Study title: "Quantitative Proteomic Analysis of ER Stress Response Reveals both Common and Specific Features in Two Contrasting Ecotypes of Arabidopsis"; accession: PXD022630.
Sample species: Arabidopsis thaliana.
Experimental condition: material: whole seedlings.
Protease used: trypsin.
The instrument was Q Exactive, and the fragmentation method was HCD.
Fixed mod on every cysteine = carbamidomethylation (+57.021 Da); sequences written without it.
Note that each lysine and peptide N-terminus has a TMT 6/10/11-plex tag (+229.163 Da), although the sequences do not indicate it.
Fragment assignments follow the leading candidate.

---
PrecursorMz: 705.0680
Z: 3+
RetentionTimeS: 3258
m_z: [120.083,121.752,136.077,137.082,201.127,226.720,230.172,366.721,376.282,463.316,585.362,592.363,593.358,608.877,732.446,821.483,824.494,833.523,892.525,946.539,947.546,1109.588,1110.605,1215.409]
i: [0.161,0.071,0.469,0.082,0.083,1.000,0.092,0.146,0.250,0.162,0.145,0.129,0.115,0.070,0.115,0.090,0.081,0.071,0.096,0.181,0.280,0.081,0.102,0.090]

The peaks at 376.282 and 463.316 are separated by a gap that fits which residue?
A difference of 87.034 is observed; it matches serine (S), residue mass 87.032.

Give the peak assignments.
376.282 (y1 +K) | 463.316 (y2 +S) | 592.363 (y3 +E) | 585.362 (b3 +VQQ) | 732.446 (b4 +F) | 946.539 (b6 +VD) | 1109.588 (b7 +Y) | 120.083 (imm(F)) | 136.077 (imm(Y)) | 230.172 (tag ion) | 137.082 (imm(Y) 13C) | 1110.605 (b7 13C)

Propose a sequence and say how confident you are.
VQQFVDYIADLESK, probability 0.99